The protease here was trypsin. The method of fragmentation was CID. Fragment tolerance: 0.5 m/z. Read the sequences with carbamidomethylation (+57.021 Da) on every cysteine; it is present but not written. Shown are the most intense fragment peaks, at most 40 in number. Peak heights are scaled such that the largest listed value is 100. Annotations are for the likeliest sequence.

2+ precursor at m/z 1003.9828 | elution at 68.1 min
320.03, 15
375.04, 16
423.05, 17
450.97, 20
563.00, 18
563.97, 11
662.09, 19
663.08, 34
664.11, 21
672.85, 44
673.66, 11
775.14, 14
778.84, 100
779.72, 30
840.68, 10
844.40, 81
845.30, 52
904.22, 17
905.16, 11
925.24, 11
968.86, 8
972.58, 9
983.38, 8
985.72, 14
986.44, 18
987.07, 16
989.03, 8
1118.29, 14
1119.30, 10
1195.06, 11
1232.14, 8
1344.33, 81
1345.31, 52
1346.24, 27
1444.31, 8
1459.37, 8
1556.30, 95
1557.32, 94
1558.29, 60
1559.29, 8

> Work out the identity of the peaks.
y5 (563.00) | y6 (662.09) | y7 (775.14) | y8 (904.22) | y10 (1118.29) | y12 (1344.33) | y12²⁺ (672.85) | y13 (1459.37) | y14²⁺ (778.84) | y15²⁺ (844.40) | b3 (320.03) | b4 (450.97) | b6 (663.08) | b11 (1232.14) | b13 (1444.31) | a4 (423.05) | y8+i (905.16) | y10+i (1119.30)

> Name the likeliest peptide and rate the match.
{"YGVMPDPETLEIVNCAAK": "99%"}

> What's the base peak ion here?
m/z 778.84 is labelled y14²⁺, which refers to the last 14 residues (PDPETLEIVNCAAK), charge 2+.

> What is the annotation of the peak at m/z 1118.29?
The annotation at m/z 1118.29 is y10, which stands for the last 10 residues (TLEIVNCAAK), charge 1+.

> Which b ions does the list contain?
b3, b4, b6, b11 and b13.